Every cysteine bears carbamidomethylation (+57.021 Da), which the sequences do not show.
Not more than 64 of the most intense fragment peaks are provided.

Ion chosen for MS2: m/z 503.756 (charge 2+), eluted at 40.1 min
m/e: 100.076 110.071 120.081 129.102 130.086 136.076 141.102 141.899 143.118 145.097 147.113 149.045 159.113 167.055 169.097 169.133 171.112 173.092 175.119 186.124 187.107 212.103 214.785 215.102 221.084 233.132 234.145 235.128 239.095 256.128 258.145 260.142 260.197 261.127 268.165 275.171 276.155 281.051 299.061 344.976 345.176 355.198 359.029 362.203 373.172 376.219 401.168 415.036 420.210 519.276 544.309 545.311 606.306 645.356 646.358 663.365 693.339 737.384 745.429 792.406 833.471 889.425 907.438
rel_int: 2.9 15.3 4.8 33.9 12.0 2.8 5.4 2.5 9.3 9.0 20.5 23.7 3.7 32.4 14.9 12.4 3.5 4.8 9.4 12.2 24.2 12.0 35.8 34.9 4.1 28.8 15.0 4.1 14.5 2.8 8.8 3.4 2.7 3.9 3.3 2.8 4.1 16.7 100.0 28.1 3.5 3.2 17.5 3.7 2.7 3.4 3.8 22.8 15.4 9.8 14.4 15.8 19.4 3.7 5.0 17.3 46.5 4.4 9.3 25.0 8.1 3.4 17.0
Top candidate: VDVSSVGESK (confident)
Modifications: none | Elemental formula: C41H71N11O18 | Monoisotopic mass: 1005.4979 Da | Matched intensity: 33% | Bond coverage: 8 of 9 | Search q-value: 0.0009
Interpreted peaks:
129.102  y1-H2O
130.086  y1-NH3
147.113  y1
187.107  a2
215.102  b2
234.145  y2
260.142  y5 2+
345.176  y3-H2O
373.172  internal SVGE
420.210  y4
519.276  y5
606.306  y6
693.339  y7
792.406  y8
889.425  y9-H2O
907.438  y9

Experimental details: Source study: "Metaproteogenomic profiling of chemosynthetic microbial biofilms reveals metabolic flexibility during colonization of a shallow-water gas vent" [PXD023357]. The proteins were cleaved with trypsin.